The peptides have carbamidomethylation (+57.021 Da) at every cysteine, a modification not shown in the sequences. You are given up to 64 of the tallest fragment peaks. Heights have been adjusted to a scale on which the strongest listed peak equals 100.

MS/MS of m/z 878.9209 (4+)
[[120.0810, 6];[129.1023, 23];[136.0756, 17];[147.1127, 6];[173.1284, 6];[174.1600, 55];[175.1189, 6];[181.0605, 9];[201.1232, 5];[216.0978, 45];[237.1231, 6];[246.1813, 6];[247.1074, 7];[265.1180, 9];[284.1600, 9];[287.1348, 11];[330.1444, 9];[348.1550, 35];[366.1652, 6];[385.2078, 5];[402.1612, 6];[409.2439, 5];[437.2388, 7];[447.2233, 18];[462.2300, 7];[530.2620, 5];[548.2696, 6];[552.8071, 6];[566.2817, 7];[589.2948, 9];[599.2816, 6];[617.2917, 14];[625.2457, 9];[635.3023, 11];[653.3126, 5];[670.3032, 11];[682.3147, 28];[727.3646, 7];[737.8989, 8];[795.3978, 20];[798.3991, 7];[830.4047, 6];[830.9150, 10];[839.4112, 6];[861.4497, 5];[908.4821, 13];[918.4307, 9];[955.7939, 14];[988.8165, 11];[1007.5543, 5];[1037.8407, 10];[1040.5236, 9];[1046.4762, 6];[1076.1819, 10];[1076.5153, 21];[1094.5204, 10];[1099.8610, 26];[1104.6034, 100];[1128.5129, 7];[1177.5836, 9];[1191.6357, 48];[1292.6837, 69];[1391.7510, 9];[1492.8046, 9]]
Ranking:
1) SQADFVINRVQYGSSYEDLYHTSNESLYVK	probable, 90%
Mods: none
Precursor mass error: +0.4 ppm
Share of listed intensity explained: 28%
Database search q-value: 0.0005
Precursor neutral mass: 3511.654 Da
Order not fixed by the main ion series: S1-Q2, I7-Y12, G13-D18, L19-Y20, T22-L27
Interpreted peaks: [(120.0810, "imm(F)"), (129.1023, "y1-H2O"), (136.0756, "imm(Y)"), (147.1127, "y1"), (216.0978, "b2"), (246.1813, "y2"), (287.1348, "b3"), (402.1612, "b4"), (409.2439, "y3"), (589.2948, "y10^2"), (727.3646, "y12^2"), (955.7939, "y24^3"), (988.8165, "y25^3"), (1037.8407, "y26^3"), (1040.5236, "y9"), (1046.4762, "y18^2"), (1076.1819, "y27^3"), (1076.5153, "y27^3 13C"), (1099.8610, "y28^3"), (1177.5836, "y10")]
Another precursor seems to contribute: YTTVTSPVIIGYTADR, 2+, precursor 878.96. Ions: y1 175.1189, b2 265.1180, b3 366.1652, y4 462.2300, b5 566.2817, b6 653.3126, y6 682.3147, y7 795.3978, y8 908.4821, y9 1007.5543, y10 1104.6034, y11 1191.6357, y12 1292.6837, y13 1391.7510, y14 1492.8046

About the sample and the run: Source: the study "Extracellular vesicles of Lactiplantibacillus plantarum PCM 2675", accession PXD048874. Proteins carried in extracellular vesicles of the probiotic Lactiplantibacillus plantarum PCM 2675 were identified by shotgun proteomics. Vesicles were isolated from cells grown on MRS agar, and two biological replicates were analysed; there is no comparison group in this dataset. Proteins were cut into peptides with trypsin. Data acquired on Q Exactive HF.